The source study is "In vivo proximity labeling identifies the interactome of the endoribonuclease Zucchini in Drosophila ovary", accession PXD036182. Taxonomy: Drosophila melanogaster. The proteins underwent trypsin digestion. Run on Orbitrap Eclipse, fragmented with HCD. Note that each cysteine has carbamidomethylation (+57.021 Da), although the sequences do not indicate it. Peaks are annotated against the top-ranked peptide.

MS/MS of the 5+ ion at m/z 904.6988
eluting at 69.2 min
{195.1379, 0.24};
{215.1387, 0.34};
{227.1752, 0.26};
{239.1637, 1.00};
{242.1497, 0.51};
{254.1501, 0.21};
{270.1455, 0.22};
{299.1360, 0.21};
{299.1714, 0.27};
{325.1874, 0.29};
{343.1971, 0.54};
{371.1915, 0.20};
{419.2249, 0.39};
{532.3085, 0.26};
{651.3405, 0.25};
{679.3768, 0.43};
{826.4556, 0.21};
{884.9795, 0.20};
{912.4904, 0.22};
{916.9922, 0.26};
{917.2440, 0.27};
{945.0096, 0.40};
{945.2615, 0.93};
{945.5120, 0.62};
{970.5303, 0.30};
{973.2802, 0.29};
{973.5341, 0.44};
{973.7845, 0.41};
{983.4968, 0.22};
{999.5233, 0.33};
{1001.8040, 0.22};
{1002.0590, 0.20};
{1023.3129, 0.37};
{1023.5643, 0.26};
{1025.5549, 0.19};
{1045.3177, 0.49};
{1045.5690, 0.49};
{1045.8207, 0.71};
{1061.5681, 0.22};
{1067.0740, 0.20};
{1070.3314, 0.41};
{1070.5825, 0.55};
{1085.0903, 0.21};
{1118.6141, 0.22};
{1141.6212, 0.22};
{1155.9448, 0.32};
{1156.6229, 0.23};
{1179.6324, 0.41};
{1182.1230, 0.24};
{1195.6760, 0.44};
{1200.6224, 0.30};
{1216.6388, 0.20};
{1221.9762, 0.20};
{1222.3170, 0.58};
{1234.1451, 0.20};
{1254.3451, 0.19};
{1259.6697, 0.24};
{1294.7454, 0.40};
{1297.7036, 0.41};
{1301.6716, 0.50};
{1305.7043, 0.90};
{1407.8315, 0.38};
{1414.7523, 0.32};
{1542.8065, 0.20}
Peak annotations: {"y4": 419.2249, "y5": 532.3085, "y6": 679.3768, "y8": 970.5303, "y10": 1200.6224, "y11": 1301.6716, "y11++": 651.3405, "y12": 1414.7523, "y13": 1542.8065, "y17++": 999.5233, "y26+++": 1025.5549, "y31+++": 1221.9762, "y32+++": 1259.6697, "b3": 242.1497, "b4": 343.1971, "b18++": 973.5341, "b4-H2O": 325.1874, "y31+++ iso1": 1222.3170}
Interpretation: AGITSSLLLQANYIKESRIVNHLIENVQLTETYKFIGNTK (90%)
Chemical formula: C203H332N54O62 | Error: +2.0 ppm | Measured neutral mass: 4518.458 Da | Residues the ladder does not order: A1-I3, S5-L8, Q10-I14, K15-R18, I19-L23, I24-V27, E31-T32, Y33-K34, G37-K40